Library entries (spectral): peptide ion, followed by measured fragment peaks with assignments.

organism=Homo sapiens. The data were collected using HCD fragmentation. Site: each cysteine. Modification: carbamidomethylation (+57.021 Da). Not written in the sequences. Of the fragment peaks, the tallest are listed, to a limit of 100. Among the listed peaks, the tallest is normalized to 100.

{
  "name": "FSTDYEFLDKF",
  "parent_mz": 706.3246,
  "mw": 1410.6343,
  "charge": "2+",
  "mz_values": [120.08, 207.11, 129.10, 1177.54, 961.47, 1264.57, 669.37, 235.11, 294.18, 226.12, 1076.49, 162.09, 409.21, 798.41, 522.29, 1265.59, 244.13, 136.08, 293.11, 217.10, 440.18, 408.14, 318.14, 159.09, 189.10, 357.21, 580.27, 509.19, 477.27, 376.18, 668.29, 555.21, 656.26, 560.20, 215.14, 362.13, 166.09, 189.09, 952.98, 243.13, 251.10, 217.08, 451.18, 304.11, 504.28, 171.08, 199.11, 261.16, 596.22, 1159.54, 743.28, 651.36, 578.21, 279.10, 433.17, 995.57, 459.26, 904.46, 845.33, 277.12, 380.14, 209.09, 824.40, 1211.52, 1179.53, 753.27, 592.33, 925.43, 568.24, 866.35, 233.17, 339.20, 1410.44, 638.24, 884.36, 130.07, 439.18, 505.22, 171.11, 346.17, 491.18, 181.10, 372.19, 498.29, 110.07, 147.11, 199.07, 265.12, 391.20, 279.17, 329.19, 286.10, 201.12, 277.15, 334.14, 300.14, 268.09, 272.14, 285.09, 246.18],
  "intensity_values": [100, 42, 33, 28, 23, 22, 21, 21, 20, 18, 18, 17, 15, 14, 14, 14, 13, 11, 10, 10, 9, 7, 7, 7, 7, 7, 7, 7, 7, 6, 6, 6, 6, 5, 5, 5, 5, 4, 3, 3, 3, 3, 3, 3, 3, 3, 3, 3, 3, 3, 2, 2, 2, 2, 2, 2, 2, 2, 2, 2, 2, 2, 2, 2, 2, 2, 2, 2, 2, 2, 2, 2, 2, 2, 2, 2, 2, 2, 2, 2, 2, 2, 2, 2, 2, 2, 2, 2, 1, 1, 1, 1, 1, 1, 1, 1, 1, 1, 1, 1],
  "ion": ["immonium F", "a2", "", "y9", "y7", "y10", "y5", "b2", "y2", "", "y8", "", "y3", "y6", "y4", "", "internal-DK", "immonium Y", "internal-YE", "b2-H2O", "internal-YEF", "internal-DYE", "b3-H2O", "", "", "internal-LDK", "y9-H2O 2+", "internal-TDYE", "", "internal-FLD", "", "internal-DYEF", "", "", "", "internal-TDY-H2O", "y1", "internal-ST", "", "", "internal-DY-CO", "", "b4", "internal-STD", "y4-H2O", "internal-ST-H2O", "", "internal-FL", "", "y9-H2O", "b6", "", "", "internal-DY", "b4-H2O", "", "", "", "", "internal-EF", "internal-TDY", "", "", "", "", "", "", "", "", "", "internal-FL-CO", "", "", "", "", "", "", "", "", "", "", "", "", "", "", "", "", "internal-YE-CO", "y3-H2O", "", "", "internal-STD-H2O", "", "y2-NH3", "", "", "", "", "", ""]
}
Chance of being right: 0.99